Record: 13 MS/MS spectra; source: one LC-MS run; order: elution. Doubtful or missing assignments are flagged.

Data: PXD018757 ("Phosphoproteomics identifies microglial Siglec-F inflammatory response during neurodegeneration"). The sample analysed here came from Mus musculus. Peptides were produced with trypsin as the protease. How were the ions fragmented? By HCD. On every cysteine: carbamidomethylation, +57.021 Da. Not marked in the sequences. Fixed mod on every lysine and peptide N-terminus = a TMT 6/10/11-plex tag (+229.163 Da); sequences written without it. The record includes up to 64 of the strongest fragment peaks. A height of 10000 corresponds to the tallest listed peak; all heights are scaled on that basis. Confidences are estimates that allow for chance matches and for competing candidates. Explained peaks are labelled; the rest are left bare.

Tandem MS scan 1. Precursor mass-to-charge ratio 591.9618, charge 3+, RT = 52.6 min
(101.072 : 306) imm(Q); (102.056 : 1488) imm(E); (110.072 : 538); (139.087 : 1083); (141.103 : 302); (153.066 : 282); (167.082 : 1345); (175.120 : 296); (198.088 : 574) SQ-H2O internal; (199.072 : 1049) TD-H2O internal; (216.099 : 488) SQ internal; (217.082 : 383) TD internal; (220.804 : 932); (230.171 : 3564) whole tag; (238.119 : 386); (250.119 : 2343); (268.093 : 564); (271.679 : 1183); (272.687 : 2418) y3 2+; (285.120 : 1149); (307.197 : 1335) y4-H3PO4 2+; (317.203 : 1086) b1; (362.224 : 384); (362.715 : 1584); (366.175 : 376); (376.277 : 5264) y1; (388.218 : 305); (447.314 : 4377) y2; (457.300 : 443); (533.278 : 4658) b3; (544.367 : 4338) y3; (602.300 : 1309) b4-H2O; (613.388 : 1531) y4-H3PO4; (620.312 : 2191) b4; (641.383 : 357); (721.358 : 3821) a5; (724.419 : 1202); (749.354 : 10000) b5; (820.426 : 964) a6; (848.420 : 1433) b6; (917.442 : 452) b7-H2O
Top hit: STDSEVSQS(ph)PAK (confidence 98%)
Precursor error: +2.1 ppm | Explained intensity: 78% | Protein match: CCR4-NOT transcription complex subunit 3 (Cnot3, Q8K0V4) | Residues: 291-302

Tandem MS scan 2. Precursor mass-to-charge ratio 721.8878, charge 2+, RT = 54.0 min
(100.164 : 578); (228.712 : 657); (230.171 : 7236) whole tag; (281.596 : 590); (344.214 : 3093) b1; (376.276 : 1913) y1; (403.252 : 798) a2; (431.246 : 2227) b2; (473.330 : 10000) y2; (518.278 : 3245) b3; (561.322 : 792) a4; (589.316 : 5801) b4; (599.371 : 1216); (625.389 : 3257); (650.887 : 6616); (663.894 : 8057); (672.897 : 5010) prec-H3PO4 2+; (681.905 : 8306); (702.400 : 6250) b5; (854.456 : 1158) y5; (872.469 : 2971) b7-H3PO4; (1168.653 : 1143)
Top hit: NSSAITS(ph)PK (confidence 95%)
Precursor error: +1.9 ppm | Explained intensity: 62% | Protein match: Calcium/calmodulin-dependent protein kinase type II subunit beta (Camk2b, P28652) | Residues: 361-369

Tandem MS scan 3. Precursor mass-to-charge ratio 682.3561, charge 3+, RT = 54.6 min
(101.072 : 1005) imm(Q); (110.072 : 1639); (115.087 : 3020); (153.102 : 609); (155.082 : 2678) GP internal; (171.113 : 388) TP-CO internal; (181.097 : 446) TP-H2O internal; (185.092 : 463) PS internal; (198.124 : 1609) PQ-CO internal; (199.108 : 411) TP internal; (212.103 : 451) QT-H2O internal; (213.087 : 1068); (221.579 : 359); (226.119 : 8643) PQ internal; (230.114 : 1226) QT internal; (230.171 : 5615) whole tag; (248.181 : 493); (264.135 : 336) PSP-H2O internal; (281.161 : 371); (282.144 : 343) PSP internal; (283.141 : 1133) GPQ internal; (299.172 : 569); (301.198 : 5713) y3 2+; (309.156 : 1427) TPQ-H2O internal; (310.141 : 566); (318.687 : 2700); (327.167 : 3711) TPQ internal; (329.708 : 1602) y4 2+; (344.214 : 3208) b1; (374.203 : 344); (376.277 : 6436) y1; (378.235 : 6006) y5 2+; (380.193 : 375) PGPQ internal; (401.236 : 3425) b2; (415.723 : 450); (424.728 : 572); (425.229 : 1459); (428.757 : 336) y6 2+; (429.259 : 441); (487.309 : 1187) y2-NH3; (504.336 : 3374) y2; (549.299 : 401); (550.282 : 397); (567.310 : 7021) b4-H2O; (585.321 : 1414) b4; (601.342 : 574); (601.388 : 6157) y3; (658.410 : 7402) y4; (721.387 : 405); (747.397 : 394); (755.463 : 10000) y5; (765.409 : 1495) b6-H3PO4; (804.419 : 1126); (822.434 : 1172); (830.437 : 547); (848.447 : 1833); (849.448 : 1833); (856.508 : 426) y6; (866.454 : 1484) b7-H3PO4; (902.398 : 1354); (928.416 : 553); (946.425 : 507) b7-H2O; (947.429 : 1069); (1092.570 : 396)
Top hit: NGPSPT(ph)TPQTPGPQK (confidence 40%); or NGPSPTT(ph)PQTPGPQK (confidence 40%); or NGPS(ph)PTTPQTPGPQK (confidence 15%)
Protein match: Centrosomal protein of 170 kDa protein B (Cep170b, Q80U49) | Residues: 962-976

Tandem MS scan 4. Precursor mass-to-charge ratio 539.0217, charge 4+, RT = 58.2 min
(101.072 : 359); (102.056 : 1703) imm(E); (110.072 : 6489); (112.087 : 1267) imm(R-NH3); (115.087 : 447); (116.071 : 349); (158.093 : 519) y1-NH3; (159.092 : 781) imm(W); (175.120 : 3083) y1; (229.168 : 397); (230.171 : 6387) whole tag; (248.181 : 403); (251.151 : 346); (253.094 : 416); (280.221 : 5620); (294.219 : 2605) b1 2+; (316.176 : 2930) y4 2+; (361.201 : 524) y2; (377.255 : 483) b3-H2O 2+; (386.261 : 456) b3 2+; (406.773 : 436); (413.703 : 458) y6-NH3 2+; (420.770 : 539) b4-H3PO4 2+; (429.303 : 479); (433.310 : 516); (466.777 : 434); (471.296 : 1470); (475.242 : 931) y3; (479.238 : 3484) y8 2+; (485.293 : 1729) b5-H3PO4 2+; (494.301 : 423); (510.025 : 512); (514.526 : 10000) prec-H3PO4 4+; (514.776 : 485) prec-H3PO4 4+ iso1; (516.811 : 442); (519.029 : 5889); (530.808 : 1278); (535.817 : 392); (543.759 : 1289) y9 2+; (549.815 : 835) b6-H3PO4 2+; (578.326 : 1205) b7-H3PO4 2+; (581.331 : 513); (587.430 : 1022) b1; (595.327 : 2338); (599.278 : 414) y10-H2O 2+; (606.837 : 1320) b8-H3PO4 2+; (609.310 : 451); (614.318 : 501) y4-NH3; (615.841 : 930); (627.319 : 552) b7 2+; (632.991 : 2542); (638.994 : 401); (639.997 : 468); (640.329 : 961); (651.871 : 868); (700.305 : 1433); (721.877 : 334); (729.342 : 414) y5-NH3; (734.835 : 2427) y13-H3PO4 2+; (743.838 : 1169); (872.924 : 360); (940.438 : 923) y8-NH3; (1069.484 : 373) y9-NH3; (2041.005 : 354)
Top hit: KPSS(ph)EEGGPDRNWR (confidence 55%); or KPS(ph)SEEGGPDRNWR (confidence 45%)

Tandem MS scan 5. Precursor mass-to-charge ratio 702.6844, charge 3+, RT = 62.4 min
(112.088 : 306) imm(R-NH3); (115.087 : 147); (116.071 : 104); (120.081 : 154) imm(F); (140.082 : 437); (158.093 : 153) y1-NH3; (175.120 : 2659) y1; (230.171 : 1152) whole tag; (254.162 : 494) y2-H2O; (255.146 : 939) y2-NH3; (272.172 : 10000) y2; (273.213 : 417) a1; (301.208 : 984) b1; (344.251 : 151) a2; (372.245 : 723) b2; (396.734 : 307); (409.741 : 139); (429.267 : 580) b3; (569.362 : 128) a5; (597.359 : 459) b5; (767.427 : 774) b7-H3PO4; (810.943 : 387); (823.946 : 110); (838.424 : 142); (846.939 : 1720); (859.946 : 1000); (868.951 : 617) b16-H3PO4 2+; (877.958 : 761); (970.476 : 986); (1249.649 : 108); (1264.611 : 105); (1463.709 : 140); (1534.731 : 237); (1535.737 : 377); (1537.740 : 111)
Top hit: AAGPATS(ph)PPRAQAFSDPR (confidence 60%); or AAGPATSPPRAQAFS(ph)DPR (confidence 20%); or AAGPAT(ph)SPPRAQAFSDPR (confidence 10%)
Protein match: Phosphatidylinositol 4,5-bisphosphate 5-phosphatase A (Inpp5j, P59644) | Residues: 260-277

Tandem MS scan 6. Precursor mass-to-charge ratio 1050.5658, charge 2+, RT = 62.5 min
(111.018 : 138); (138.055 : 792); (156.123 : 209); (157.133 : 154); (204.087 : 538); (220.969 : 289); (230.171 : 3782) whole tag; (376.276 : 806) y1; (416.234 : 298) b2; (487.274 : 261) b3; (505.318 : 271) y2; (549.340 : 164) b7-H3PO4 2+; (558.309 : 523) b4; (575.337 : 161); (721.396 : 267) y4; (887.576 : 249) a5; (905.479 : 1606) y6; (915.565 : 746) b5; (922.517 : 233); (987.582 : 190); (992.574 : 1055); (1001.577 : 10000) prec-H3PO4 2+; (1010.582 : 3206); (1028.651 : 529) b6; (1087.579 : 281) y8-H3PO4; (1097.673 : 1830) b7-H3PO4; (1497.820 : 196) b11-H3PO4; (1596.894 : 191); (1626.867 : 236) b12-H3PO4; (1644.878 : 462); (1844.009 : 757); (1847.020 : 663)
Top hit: GEAAKLS(ph)PSSEEK (confidence 99%)
Precursor error: +2.4 ppm | Explained intensity: 71% | Protein match: DnaJ homolog subfamily B member 2 (Dnajb2, Q9QYI5) | Residues: 305-317

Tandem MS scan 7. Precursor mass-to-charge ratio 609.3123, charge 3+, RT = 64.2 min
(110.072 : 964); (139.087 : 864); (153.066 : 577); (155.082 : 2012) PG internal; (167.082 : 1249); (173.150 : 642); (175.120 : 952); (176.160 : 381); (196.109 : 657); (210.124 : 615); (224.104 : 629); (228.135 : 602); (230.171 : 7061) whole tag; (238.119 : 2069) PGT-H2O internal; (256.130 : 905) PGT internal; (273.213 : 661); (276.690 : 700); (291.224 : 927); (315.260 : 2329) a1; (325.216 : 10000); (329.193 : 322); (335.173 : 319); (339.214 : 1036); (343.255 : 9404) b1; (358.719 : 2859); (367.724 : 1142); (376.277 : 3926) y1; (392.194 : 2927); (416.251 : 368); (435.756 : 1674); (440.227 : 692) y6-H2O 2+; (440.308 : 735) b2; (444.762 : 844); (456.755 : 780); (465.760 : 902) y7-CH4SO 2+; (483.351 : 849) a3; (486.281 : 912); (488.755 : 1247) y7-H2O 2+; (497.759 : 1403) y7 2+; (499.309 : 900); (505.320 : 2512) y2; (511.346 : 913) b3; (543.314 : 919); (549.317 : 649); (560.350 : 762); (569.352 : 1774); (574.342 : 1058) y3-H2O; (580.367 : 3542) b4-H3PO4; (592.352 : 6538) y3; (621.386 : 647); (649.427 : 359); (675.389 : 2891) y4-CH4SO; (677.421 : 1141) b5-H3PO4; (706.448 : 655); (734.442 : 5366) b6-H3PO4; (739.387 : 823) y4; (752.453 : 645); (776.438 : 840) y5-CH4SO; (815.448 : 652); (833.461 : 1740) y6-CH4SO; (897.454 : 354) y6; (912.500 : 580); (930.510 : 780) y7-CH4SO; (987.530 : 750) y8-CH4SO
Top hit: LPAS(ph)PGPGTM(ox)SEK (confidence 99%)
Precursor error: +2.9 ppm | Explained intensity: 60% | Protein match: Ptms protein (Ptms, Q66JR8) | Residues: 101-113

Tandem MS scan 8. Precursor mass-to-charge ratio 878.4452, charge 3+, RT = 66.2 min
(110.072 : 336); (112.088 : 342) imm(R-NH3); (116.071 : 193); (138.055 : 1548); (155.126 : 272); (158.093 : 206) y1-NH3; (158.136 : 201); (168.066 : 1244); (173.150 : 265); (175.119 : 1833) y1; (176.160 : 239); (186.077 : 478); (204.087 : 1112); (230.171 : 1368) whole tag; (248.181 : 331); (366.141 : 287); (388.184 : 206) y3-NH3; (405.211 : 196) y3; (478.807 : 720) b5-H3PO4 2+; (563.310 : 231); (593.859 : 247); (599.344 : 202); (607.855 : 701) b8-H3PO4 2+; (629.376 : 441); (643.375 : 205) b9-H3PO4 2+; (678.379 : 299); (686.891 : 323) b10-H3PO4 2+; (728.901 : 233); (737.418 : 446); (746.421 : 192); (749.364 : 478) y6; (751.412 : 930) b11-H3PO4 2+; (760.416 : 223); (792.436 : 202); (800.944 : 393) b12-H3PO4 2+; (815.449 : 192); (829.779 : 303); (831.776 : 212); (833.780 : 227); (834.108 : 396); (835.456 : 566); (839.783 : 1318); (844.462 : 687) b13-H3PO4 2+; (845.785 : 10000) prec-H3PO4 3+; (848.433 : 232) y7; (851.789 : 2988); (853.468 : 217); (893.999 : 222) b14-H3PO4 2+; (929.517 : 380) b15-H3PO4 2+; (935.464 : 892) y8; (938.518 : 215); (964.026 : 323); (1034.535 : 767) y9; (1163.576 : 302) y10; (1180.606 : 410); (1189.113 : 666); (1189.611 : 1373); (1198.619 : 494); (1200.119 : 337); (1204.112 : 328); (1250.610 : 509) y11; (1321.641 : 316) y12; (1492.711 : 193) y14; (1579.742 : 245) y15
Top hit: SRKGS(ph)SGNASEVSVACLTER (confidence 55%); or S(ph)RKGSSGNASEVSVACLTER (confidence 45%)
Protein match: Cytospin-A (Specc1l, Q2KN98) | Residues: 381-400

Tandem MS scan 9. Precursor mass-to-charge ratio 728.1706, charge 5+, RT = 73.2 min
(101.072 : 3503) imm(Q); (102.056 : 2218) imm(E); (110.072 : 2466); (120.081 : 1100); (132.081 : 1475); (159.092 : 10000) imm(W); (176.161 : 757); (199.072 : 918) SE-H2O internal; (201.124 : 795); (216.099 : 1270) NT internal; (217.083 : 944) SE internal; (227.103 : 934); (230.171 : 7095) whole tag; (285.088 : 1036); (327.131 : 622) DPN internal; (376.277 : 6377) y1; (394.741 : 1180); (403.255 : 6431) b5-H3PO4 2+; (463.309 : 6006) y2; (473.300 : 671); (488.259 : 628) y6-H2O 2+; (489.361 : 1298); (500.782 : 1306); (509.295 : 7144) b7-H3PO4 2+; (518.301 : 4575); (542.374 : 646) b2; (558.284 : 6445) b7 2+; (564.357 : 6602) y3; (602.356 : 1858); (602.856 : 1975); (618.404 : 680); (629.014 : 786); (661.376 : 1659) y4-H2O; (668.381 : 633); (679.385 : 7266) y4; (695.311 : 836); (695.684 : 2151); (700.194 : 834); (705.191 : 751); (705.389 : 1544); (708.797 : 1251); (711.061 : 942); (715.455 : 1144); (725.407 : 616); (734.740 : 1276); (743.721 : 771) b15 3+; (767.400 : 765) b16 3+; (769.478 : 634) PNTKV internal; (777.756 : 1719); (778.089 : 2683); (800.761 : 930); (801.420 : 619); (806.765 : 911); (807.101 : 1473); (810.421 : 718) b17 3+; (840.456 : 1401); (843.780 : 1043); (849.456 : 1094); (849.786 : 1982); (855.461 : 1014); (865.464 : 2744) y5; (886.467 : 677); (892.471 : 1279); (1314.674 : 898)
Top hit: RRPPS(ph)PDPNTKVSEEAESQQWDTSK (confidence 90%)
Precursor error: -0.6 ppm | Explained intensity: 61% | Protein match: Spectrin beta chain, non-erythrocytic 1 (Sptbn1, Q62261) | Residues: 2098-2122

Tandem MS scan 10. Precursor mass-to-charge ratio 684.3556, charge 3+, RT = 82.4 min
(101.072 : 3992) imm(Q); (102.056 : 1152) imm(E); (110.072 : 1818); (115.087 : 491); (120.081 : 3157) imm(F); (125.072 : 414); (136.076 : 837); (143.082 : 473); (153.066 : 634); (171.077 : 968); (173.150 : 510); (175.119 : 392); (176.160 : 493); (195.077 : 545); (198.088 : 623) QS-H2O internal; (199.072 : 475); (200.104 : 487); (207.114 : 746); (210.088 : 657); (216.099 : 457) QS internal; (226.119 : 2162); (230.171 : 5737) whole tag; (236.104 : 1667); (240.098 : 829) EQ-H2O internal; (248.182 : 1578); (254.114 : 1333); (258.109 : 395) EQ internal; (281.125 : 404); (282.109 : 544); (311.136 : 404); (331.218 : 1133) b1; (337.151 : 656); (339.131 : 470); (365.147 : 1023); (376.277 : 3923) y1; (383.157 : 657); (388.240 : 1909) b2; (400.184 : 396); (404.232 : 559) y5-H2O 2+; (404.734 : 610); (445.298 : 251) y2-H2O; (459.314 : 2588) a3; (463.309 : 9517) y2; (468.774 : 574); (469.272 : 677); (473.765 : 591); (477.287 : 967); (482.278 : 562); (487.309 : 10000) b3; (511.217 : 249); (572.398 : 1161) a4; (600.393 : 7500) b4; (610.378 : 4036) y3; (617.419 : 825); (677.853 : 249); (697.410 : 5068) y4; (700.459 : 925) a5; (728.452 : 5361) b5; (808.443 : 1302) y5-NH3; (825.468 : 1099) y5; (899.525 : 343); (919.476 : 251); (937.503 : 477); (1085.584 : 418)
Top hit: TGVIQTS(ph)TEQSFSK (confidence 60%); or TGVIQT(ph)STEQSFSK (confidence 25%); or TGVIQTST(ph)EQSFSK (confidence 15%)
Protein match: Microtubule-associated protein 2 (Map2, P20357) | Residues: 466-479

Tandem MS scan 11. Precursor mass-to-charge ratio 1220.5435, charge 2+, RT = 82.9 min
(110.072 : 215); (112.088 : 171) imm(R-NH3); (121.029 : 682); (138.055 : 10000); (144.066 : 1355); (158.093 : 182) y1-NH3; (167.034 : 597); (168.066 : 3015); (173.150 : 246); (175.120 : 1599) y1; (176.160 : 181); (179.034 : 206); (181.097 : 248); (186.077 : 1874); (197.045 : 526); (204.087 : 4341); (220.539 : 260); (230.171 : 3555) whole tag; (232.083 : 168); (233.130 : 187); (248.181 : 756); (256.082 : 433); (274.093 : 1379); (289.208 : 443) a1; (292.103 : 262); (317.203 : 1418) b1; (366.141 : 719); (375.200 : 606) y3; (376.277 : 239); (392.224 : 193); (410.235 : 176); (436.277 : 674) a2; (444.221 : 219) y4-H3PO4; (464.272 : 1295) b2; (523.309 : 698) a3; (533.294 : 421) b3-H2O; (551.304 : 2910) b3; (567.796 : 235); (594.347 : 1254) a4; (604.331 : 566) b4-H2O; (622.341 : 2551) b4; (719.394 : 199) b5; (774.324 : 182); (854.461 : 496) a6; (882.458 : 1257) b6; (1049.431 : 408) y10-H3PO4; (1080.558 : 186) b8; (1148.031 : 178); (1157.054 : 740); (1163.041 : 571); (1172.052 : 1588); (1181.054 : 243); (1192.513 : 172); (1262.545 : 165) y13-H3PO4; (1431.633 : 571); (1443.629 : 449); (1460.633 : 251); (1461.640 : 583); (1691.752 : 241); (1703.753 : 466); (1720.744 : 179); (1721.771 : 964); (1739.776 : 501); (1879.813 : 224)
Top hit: SFSAPYPTAAAGAETCSS(ph)AER (confidence 85%); or SFSAPYPTAAAGAETCS(ph)SAER (confidence 10%); or SFSAPYPTAAAGAET(ph)CSSAER (confidence 5%)
Precursor error: +4.4 ppm | Explained intensity: 37% | Protein match: Dapper homolog 3 (Dact3, Q0PHV7) | Residues: 186-206

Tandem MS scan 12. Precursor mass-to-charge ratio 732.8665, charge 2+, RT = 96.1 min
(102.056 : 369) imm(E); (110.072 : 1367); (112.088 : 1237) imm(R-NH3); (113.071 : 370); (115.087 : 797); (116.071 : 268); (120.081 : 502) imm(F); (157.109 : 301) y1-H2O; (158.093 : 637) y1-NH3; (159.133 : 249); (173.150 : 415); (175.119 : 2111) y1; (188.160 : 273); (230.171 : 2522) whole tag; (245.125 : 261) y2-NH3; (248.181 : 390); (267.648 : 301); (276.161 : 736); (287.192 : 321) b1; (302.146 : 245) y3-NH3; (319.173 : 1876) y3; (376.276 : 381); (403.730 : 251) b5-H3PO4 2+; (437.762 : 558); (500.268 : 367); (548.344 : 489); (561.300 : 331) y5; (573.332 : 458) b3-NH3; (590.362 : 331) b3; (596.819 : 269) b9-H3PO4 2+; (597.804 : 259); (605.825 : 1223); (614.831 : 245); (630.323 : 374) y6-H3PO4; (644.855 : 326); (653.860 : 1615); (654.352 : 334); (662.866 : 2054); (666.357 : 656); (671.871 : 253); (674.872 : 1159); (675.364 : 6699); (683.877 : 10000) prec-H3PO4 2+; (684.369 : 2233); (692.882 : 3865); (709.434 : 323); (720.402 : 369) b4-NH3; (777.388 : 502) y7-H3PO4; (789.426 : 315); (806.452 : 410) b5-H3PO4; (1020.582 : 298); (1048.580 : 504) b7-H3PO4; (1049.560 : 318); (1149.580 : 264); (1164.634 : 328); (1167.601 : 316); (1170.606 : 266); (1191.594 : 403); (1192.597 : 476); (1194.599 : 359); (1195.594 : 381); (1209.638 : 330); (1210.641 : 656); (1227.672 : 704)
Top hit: GFRFS(ph)LEGSR (confidence 99%)
Precursor error: +4.0 ppm | Explained intensity: 42% | Protein match: Sodium channel protein type 2 subunit alpha (Scn2a, B1AWN6) | Residues: 536-545

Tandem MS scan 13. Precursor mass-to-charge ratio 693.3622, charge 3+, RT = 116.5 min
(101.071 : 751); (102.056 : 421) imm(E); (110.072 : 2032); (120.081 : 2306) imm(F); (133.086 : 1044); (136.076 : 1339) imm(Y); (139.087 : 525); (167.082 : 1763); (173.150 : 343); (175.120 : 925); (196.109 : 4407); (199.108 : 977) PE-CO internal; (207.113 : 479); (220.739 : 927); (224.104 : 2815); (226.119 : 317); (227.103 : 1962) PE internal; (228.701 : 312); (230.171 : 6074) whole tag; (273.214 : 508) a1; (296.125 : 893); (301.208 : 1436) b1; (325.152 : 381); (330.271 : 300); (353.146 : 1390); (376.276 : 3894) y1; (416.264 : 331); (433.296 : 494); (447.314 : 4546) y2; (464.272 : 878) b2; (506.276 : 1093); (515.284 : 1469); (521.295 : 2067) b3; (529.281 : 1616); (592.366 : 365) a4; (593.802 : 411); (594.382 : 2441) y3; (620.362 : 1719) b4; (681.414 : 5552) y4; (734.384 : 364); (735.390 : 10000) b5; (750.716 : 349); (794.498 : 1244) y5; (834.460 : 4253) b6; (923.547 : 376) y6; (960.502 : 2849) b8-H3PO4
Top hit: AYGVDVGS(ph)PEISFAK (confidence 99%)
Precursor error: +5.2 ppm | Explained intensity: 68% | Protein match: FRY like transcription coactivator (Fryl, F8VQ05) | Residues: 2266-2280